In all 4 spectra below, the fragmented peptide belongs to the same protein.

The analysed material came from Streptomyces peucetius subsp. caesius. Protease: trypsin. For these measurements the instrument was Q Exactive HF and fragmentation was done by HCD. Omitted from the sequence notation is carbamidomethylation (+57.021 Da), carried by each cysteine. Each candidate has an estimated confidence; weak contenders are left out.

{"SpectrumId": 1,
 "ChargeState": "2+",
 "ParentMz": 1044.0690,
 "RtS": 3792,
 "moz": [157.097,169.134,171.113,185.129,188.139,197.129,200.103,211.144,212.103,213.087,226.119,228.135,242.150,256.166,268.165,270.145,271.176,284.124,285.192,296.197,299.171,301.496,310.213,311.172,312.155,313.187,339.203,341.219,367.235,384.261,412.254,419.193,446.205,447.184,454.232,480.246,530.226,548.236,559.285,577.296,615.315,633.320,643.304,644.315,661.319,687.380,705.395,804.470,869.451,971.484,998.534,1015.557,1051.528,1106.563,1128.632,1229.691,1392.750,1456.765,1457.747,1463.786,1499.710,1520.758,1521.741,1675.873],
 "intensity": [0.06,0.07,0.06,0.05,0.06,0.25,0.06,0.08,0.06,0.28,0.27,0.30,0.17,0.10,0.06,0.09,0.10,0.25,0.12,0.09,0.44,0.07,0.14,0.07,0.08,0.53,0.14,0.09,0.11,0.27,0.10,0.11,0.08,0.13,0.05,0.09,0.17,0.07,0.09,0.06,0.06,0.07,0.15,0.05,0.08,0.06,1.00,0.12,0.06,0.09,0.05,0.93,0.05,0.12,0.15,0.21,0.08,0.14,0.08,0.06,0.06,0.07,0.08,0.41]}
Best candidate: AAIGVPDAYTLPNVPGSGFLK [near certain]
Peaks accounted for:
705.395: y7
1015.557: y10
313.187: b4
1675.873: y16
384.261: a5
284.124: int(PDA)
1229.691: y12
242.150: int(AIG)
1128.632: y11
804.470: y8
285.192: a4
367.235: int(IGVP)
256.166: b3
412.254: b5
341.219: int(AIGV)
559.285: int(PGSGFL)
312.155: int(VPD)
446.205: int(PGSGF)
1392.750: y13
661.319: int(PDAYTL)
311.172: int(PNV)
548.236: int(PDAYT)
1463.786: y14
687.380: y7-18
998.534: y10-17

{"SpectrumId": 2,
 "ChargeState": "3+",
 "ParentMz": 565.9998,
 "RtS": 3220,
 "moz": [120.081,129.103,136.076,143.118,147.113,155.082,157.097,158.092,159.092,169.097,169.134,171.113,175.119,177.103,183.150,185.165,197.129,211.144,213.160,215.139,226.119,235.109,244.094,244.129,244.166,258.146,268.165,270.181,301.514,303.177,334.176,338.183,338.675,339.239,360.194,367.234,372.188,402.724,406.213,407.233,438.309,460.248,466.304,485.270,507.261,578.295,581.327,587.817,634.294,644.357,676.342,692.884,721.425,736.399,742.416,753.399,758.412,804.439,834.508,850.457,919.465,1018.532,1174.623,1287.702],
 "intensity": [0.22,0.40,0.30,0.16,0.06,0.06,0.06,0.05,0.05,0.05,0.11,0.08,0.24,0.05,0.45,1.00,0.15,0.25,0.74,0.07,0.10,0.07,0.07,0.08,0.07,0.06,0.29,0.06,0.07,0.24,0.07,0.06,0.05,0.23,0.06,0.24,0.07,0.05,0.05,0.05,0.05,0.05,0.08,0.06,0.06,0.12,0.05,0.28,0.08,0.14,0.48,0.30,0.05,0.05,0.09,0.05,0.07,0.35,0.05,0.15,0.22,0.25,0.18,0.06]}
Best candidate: LVVPLGVVDKPFEQR [near certain]
Peaks accounted for:
185.165: a2
213.160: b2
676.342: y5
183.150: int(PL-28)
129.103: int(GV-28)
804.439: y6
692.884: y12^2
268.165: int(PLG)
587.817: y10^2
211.144: int(PL)
1018.532: y8
175.119: y1
367.234: int(VPLG)
303.177: y2
120.081: imm. F
919.465: y7
1174.623: y10
143.118: int(LG-28)
197.129: int(VP)
644.357: y11^2
169.134: int(VP-28)
742.416: y13^2
171.113: int(LG)
244.129: int(DK)
466.304: int(PLGVV)
1287.702: y11
157.097: int(GV)
270.181: int(LGV)
338.675: y5^2
158.092: y1-17
402.724: y6^2
581.327: int(PLGVVD)

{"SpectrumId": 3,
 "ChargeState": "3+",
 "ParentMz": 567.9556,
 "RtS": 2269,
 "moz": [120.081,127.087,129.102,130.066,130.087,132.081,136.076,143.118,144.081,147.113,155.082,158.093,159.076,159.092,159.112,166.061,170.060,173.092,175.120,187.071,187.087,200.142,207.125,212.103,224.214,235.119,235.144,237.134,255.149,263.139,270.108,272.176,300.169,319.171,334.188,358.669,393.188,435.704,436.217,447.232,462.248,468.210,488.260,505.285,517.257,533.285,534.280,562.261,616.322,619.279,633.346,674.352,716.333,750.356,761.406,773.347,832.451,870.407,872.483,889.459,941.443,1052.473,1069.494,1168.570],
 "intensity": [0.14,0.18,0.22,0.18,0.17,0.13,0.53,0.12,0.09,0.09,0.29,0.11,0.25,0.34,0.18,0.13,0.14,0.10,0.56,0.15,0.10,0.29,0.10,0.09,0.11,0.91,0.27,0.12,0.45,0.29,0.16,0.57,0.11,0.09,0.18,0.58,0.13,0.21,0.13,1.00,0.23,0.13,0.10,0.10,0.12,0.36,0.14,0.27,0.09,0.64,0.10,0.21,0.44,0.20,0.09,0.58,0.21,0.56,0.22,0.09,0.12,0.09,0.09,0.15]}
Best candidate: WLPHVQAPGPGDGAGSR [near certain]
Peaks accounted for:
447.232: y5
235.119: int(PH)
619.279: y7
358.669: y8^2
773.347: y9
272.176: a2
175.120: y1
870.407: y10
716.333: y8
533.285: b10-18^2
159.092: imm. W
155.082: int(PG)
562.261: y6
462.248: int(PHVQ)
435.704: y10^2
832.451: b7
334.188: int(PHV)
127.087: int(PG-28)
270.108: int(PGD)
1168.570: y13
534.280: b4
941.443: y11
237.134: int(HV)
300.169: b2
158.093: y1-17
633.346: b5
207.125: int(PH-28)
761.406: b6
319.171: y3
212.103: int(GPG)
1069.494: y12
1052.473: y12-17

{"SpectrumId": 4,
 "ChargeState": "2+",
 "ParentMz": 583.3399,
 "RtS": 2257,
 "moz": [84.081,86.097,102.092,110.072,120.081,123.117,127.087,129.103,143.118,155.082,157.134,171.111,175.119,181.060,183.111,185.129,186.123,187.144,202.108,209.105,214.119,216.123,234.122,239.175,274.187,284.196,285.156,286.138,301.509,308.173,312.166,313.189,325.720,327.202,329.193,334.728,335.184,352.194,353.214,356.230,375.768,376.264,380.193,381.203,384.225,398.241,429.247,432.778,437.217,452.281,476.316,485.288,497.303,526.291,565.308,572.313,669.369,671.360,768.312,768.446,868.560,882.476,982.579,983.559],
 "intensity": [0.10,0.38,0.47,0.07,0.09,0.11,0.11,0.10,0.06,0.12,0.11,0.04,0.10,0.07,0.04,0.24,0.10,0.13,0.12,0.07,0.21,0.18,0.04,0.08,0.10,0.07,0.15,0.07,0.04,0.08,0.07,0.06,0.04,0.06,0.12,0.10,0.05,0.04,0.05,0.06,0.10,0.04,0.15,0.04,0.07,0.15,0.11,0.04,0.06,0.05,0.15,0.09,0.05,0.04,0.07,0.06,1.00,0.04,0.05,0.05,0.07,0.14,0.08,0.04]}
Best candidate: IAVNVPSGVPGR [near certain]
Peaks accounted for:
669.369: y7
86.097: imm. L/I
185.129: b2
285.156: int(AVN)
398.241: b4
882.476: y9
329.193: y3
157.134: a2
175.119: y1
485.288: y5
384.225: int(AVNV)
312.166: y3-17
284.196: b3
313.189: int(VNV)
572.313: y6
768.446: y8
335.184: y7^2
497.303: b5

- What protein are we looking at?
  Type VII secretion protein EccCa (eccCa, A0ABY6ID25).

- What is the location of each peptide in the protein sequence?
  WLPHVQAPGPGDGAGSR (260-276), AAIGVPDAYTLPNVPGSGFLK (651-671), LVVPLGVVDKPFEQR (800-814), IAVNVPSGVPGR (1013-1024).

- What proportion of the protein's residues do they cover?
  The covered part amounts to 65 of 1322 residues (5%).